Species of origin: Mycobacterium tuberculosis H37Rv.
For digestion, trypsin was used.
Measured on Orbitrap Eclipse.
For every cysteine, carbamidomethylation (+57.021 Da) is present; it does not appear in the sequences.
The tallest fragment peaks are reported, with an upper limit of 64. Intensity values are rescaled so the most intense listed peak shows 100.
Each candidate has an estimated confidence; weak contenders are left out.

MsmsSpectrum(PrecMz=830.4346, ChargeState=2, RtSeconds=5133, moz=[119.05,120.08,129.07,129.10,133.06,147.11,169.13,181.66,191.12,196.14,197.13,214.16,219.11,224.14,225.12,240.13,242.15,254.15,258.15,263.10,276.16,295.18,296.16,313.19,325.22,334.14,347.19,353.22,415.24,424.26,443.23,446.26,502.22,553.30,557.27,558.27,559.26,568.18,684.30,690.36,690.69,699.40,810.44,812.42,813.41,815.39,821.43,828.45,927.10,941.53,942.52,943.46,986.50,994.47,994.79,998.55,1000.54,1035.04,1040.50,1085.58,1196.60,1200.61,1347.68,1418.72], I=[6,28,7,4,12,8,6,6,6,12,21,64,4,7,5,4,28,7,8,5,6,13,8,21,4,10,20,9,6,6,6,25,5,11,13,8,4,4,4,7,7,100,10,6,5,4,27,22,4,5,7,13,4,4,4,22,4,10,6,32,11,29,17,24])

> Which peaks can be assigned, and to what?
y1 +K at 147.11, y2 +E at 276.16, y3 +A at 347.19, y4 +V at 446.26, y7 +PGV at 699.40, y8 +E at 828.45, y9 +L at 941.53, y10 +G at 998.55, y11 +S at 1085.58, y12 +N[+0.9840] at 1200.61, y13 +F at 1347.68, y14 +A at 1418.72, b2 +QI at 242.15, b3 +A at 313.19, y1-H2O at 129.10, y2-H2O at 258.15, y8-H2O at 810.44, b2-H2O at 224.14, b2-NH3 at 225.12, b3-H2O at 295.18, b3-NH3 at 296.16, b4-NH3 at 443.23, b5-H2O at 557.27, b8-NH3 at 815.39, b9-H2O at 943.46, b10-H2O at 1040.50, b12-H2O at 1196.60, a2 at 214.16, p-H2O++ at 821.43, internal-AF-CO at 191.12, internal-AF at 219.11, internal-PGV at 254.15, internal-FN[+0.9840] at 263.10, internal-AFN[+0.9840] at 334.14, internal-PGVV at 353.22, internal-PGVVA at 424.26, internal-PGVVAE at 553.30, immonium F at 120.08

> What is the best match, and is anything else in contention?
QIAFN[+0.9840]SGLEPGVVAEK
P(correct): 99%

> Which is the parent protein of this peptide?
Chaperonin GroEL 2 (groEL2, P9WPE7), residues 450 to 465.

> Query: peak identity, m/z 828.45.
At m/z 828.45: y8, corresponding to the last 8 residues (EPGVVAEK), charge 1+.

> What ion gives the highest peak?
m/z: 699.40 | Ion: y7 | Description: the last 7 residues (PGVVAEK), charge 1+